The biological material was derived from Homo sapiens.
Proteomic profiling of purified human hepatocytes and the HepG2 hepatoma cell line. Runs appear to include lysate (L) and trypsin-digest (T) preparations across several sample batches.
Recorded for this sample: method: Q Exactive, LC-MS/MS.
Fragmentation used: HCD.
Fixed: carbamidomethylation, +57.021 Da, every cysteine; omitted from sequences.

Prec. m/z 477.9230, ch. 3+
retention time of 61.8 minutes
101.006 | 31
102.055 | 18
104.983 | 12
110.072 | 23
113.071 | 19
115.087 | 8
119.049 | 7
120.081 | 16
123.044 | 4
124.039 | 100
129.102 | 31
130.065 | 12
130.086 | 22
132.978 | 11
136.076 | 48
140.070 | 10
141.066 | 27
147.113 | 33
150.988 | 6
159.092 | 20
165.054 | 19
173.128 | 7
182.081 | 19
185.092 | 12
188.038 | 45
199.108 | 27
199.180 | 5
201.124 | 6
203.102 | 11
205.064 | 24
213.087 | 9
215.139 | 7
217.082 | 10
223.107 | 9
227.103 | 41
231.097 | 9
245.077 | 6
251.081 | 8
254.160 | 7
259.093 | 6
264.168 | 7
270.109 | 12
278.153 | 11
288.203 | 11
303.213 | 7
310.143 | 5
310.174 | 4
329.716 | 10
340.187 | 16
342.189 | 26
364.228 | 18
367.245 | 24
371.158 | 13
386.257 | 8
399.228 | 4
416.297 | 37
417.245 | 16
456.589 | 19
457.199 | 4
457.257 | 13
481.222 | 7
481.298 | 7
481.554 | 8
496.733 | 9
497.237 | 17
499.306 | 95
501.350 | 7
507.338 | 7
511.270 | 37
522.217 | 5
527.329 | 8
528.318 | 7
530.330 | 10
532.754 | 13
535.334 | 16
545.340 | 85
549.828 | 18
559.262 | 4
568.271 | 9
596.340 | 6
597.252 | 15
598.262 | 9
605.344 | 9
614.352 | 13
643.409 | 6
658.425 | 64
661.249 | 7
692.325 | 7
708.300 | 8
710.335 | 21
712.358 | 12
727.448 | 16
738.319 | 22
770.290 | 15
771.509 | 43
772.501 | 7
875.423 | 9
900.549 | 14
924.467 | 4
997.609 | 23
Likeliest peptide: GM[Oxidation]ETPELIELRK
Reliability: 99%
Modified residues: oxidation on M2 | Elemental formula: C61H106N16O21S | Monoisotopic mass: 1430.7439 Da | Error: +2.3 ppm | Intensity explained: 41% | Source protein: Splicing factor 3B subunit 2 (SF3B2, Q13435) | Protein positions: 757-768 | Taxon: Homo sapiens | Order not shown by the fragments: G1-M2
Fragment ions: y8^2 (499.306) | y4 (545.340) | y5 (658.425) | y6 (771.509) | y3 (416.297) | y1 (147.113) | y1-H2O (129.102) | b2-CH4SO (141.066) | b2 (205.064) | y8 (997.609) | y1-NH3 (130.086) | b7-CH4SO (710.335) | prec-CH4SO^3 (456.589) | y9^2 (549.828) | imm(E) (102.055) | internal PEL (340.187) | b6-CH4SO (597.252) | y7 (900.549) | y10^2 (614.352) | b4-CH4SO (371.158) | b3-CH4SO (270.109) | y5^2 (329.716) | y10-H2O^2 (605.344) | y4-H2O (527.329) | y6^2 (386.257) | y2 (303.213) | y4-H2O^2 (264.168) | y4-NH3 (528.318) | b6 (661.249)